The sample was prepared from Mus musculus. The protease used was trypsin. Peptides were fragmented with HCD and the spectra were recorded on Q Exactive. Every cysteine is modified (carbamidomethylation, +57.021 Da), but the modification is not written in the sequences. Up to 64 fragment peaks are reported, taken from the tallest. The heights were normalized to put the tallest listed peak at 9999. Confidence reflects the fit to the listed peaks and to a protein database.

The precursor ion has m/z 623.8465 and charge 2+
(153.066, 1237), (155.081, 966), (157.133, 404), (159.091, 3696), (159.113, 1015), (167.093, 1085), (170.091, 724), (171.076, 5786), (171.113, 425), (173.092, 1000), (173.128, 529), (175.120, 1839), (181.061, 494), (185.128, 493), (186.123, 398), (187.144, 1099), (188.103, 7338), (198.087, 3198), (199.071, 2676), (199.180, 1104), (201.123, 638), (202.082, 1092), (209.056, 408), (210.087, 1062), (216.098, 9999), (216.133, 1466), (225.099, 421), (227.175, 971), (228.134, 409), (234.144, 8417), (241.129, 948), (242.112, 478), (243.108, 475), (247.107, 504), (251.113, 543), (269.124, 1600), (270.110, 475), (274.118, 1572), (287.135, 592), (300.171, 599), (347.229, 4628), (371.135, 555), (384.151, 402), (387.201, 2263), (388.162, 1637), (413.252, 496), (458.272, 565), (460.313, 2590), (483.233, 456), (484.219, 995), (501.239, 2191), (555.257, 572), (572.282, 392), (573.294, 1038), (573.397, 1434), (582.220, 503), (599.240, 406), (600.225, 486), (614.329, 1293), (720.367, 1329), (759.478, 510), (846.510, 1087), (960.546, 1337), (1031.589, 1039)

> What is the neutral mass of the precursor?
First m/z − 1.00728, then × 2: 1245.678 Da.

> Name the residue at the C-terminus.
It is lysine (K).

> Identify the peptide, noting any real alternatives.
NTANSWLIISK (very high)

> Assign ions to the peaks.
155.081 → int. TA-18
159.091 → imm W
173.092 → int. TA
173.128 → int. IS-28
188.103 → a2
198.087 → b2-18
199.071 → b2-17
199.180 → int. LI-28
201.123 → int. IS
202.082 → int. NS
216.098 → b2
216.133 → y2-18
227.175 → int. LI
234.144 → y2
269.124 → b3-18
270.110 → b3-17
274.118 → int. SW
287.135 → b3
300.171 → int. WL
347.229 → y3
384.151 → b4-17
387.201 → int. SWL
388.162 → int. NSW
413.252 → int. WLI
460.313 → y4
573.397 → y5
759.478 → y6
846.510 → y7
960.546 → y8
1031.589 → y9

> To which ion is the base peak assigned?
m/z 216.098 corresponds to b2, i.e. the first 2 residues (NT), charge 1+.

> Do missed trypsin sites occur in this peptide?
No.

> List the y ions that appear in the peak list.
y2, y3, y4, y5, y6, y7, y8 and y9.

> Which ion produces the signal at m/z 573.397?
m/z 573.397 is labelled y5, which refers to the last 5 residues (LIISK), charge 1+.